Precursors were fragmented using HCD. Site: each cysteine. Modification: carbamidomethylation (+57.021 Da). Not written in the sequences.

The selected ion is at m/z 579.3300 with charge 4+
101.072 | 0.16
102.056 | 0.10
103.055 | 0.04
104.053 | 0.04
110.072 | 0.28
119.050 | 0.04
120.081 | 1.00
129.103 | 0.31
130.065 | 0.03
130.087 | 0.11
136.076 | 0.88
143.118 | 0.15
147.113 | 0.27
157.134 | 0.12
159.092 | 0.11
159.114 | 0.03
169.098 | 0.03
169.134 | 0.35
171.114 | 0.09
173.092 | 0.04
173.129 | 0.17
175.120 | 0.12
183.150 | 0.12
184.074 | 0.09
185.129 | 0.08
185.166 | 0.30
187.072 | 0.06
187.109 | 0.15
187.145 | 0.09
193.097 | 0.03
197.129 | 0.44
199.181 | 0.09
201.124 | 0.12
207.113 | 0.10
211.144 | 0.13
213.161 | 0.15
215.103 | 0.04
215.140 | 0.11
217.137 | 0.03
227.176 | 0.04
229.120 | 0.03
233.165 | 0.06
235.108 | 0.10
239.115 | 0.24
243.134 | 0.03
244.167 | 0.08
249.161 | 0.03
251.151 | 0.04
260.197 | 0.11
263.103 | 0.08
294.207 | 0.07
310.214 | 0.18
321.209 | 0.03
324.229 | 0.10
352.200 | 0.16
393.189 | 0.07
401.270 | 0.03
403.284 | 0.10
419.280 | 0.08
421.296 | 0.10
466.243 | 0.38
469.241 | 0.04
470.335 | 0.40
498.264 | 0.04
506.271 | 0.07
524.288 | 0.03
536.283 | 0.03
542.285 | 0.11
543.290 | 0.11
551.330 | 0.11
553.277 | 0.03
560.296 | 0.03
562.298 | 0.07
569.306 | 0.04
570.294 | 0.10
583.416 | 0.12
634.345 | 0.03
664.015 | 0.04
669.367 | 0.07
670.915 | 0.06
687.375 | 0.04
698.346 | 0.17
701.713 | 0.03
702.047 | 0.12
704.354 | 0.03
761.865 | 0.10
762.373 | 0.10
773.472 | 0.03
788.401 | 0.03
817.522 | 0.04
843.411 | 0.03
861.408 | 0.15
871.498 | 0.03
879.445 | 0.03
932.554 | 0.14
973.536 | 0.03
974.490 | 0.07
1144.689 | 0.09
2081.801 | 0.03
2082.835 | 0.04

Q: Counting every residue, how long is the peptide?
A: 21 residues.

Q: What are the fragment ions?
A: 147.113 = y1+; 260.197 = y2+; 187.145 = y3++; 470.335 = y4+; 583.416 = y5+; 817.522 = y7+; 932.554 = y8+; 1144.689 = y10+; 670.915 = y12++; 469.241 = b5+; 570.294 = b6+; 698.346 = b7+; 861.408 = b8+; 974.490 = b9+; 129.103 = y1-H2O+; 130.087 = y1-NH3+; 843.411 = b8-H2O+; 310.214 = internal IPV; 324.229 = internal LPL; 101.072 = immonium Q; 120.081 = immonium F; 136.076 = immonium Y

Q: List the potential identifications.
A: NPSGLTQYIPVLVDSFLPLLK
Probability correct: 0.99

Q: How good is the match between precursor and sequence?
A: Theoretical m/z 579.3319; mass error -3.2 ppm.

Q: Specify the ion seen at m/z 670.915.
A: You are looking at y12++ at m/z 670.915, which corresponds to the last 12 residues (PVLVDSFLPLLK), charge 2+.

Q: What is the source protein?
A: Stalled ribosome sensor GCN1 (GCN1, Q92616), residues 869 to 889.

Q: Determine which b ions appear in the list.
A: b5, b6, b7, b8 and b9.